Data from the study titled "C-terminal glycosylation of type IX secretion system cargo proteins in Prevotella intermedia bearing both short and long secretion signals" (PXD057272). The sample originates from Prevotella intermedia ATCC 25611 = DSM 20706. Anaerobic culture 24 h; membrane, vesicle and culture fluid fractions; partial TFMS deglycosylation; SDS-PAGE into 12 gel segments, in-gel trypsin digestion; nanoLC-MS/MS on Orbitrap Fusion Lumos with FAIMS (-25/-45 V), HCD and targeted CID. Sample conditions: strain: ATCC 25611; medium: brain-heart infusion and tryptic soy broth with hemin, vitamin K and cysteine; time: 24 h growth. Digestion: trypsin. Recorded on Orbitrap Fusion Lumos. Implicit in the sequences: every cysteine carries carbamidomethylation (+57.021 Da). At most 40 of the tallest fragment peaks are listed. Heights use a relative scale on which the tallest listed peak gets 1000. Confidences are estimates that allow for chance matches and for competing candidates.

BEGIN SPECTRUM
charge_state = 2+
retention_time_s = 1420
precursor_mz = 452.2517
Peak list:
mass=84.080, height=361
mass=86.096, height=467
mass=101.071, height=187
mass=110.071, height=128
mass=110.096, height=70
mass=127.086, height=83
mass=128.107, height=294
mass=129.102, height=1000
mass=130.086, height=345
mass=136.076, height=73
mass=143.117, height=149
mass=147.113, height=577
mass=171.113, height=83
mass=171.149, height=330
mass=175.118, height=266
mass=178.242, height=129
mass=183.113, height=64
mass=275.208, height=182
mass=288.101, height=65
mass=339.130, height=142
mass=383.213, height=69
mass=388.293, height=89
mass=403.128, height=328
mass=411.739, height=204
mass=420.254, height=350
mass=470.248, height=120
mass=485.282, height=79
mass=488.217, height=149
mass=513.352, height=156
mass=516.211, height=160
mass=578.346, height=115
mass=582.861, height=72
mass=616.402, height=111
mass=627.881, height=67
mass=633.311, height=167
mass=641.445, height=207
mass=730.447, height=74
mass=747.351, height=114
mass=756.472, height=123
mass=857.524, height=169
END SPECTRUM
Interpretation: (+26)-M(ox)NDILKK
Reliability: probable, 90%
Runners-up: none
Mass error: -0.8 ppm; Cleavages seen: 6 of 6; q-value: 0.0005; Neutral mass: 902.489 Da; Stretches of unproven order: none
What each peak is: 147.113: y1; 275.208: y2; 388.293: y3; 616.402: y5; 730.447: y6; 288.101: b2; 403.128: b3; 516.211: b4; 129.102: y1-H2O; 130.086: y1-NH3; 339.130: b3-CH4SO; 488.217: a4; 420.254: p-CH4SO²⁺; 84.080: immonium K-NH3; 86.096: immonium L/I